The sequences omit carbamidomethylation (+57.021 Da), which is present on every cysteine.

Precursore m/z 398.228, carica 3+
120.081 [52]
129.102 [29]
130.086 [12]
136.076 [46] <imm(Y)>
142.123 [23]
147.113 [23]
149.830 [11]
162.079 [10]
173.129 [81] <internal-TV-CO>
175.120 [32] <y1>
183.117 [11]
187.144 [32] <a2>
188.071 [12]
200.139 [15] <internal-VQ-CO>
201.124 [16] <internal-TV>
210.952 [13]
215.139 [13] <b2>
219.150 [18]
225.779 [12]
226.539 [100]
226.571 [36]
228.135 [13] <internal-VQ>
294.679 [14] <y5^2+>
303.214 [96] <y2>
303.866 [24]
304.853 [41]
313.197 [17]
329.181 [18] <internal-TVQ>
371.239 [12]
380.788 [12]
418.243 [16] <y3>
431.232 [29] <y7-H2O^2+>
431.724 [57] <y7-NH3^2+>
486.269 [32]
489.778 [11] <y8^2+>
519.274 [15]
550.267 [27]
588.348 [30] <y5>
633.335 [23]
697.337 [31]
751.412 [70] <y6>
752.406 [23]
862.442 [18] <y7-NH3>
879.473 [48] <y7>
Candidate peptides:
  ITVQYGLDKR - 0.99
PTMs: none | Elemental formula: C53H89N15O16 | Cleavages seen: 7 of 9 | Observed mass: 1191.662 Da

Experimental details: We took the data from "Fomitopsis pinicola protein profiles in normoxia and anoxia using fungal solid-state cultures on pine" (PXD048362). The sample analysed here came from Fomitopsis pinicola. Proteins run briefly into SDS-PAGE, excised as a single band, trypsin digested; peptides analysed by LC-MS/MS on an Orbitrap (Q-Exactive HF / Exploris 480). Digestion of the proteins employed trypsin. Measurements were performed with Orbitrap Exploris 480 as the instrument.